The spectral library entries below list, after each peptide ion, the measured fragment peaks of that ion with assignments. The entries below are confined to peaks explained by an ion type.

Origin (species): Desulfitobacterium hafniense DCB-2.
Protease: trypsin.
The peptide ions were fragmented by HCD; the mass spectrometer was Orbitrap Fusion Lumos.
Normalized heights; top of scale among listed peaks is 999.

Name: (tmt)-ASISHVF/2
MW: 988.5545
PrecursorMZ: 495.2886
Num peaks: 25
110.072 945 immonium H
120.081 51 immonium F
166.087 40 y1
197.104 39 internal SH-28
207.089 11 internal SH-18
209.141 33 internal HV-28
225.099 28 internal SH
230.171 94 whole tag
237.136 30 internal HV
265.156 25 y2
273.214 22 a1
301.209 54 b1
354.208 74 b5-18(2+)
360.248 11 a2
363.213 81 b5(2+)
388.242 173 b2
473.332 101 a3
483.315 31 b3-18
501.327 292 b3
560.365 81 a4
570.349 303 b4-18
588.359 999 b4
697.424 66 a5
707.408 20 b5-18
725.419 70 b5
Estimated probability: 0.98

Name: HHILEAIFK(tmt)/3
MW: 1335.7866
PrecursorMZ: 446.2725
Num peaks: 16
102.055 69 immonium E
110.072 532 immonium H
120.081 387 immonium F
230.171 375 whole tag
247.132 68 a2
251.151 56 b4(2+)
275.127 584 b2
370.201 415 b3-18
376.278 970 y1
388.211 271 b3
493.280 64 internal HILE
501.296 86 b4
523.347 999 y2
630.339 126 b5
636.432 56 y3
701.376 165 b6
Estimated probability: 0.99

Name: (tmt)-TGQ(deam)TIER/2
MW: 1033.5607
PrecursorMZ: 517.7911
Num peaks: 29
102.056 77 immonium E
112.088 68 immonium R-17
157.109 33 y1-18
158.093 180 y1-17
175.120 999 y1
187.145 47 internal TI-28
215.140 36 internal TI
230.172 343 whole tag
243.136 33 internal IE
270.110 58 internal GQ(deam)T-18
287.137 138 y2-17
288.121 65 internal GQ(deam)T
303.225 47 a1
304.163 60 y2
331.220 62 b1
388.242 72 b2
400.222 30 y3-17
417.248 38 y3
489.290 118 a3
508.785 103 p-18(2+)
590.338 151 a4
600.323 148 b4-18
618.334 824 b4
703.423 156 a5
704.361 195 y6
713.408 60 b5-18
731.418 291 b5
832.467 75 a6
860.460 182 b6
Estimated probability: 0.95